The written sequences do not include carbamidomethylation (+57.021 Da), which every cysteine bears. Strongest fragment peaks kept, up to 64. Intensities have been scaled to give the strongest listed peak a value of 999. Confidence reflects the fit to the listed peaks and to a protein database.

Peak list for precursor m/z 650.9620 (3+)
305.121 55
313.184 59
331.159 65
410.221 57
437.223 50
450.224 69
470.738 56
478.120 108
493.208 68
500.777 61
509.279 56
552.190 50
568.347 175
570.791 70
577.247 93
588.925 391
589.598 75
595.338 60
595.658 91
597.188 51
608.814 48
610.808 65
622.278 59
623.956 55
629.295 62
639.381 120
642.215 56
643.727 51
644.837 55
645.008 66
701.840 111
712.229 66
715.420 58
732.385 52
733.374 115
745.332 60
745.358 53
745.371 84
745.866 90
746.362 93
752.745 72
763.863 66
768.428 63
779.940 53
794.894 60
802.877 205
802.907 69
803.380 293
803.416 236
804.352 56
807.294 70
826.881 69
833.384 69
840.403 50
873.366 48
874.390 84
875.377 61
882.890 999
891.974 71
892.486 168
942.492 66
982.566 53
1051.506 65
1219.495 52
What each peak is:
ion	m/z
y6	732.385
y7 +A	803.416
y8^2 +H	470.738
y10^2 +SL	570.791
y12^2 +DF	701.840
y13^2 +S	745.371
y14^2 +D	802.877
y15^2 +C	882.890
y15^3	588.925
b11	1219.495
y15-17^2	874.390
int CDSD	478.120
y13^2 iso1	745.866
y13^2 iso2	746.362
y14^2 iso1	803.380
Best candidate: SVCDSDFSLHAANVLCR
Estimated confidence: confident, 99%
Runners-up: none
Matched intensity: 47%; Cleavages seen: 8 of 16; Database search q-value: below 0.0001; Species: Homo sapiens; Precursor neutral mass: 1949.864 Da; Order not shown by the fragments: S1-V2, D6-F7, S8-L9, A12-R17

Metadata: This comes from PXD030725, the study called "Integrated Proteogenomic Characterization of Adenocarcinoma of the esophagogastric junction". The analysed material came from Homo sapiens. Recorded for this sample: material: esophagogastric junction tissue. The protease used was trypsin. Data were collected on autoflex.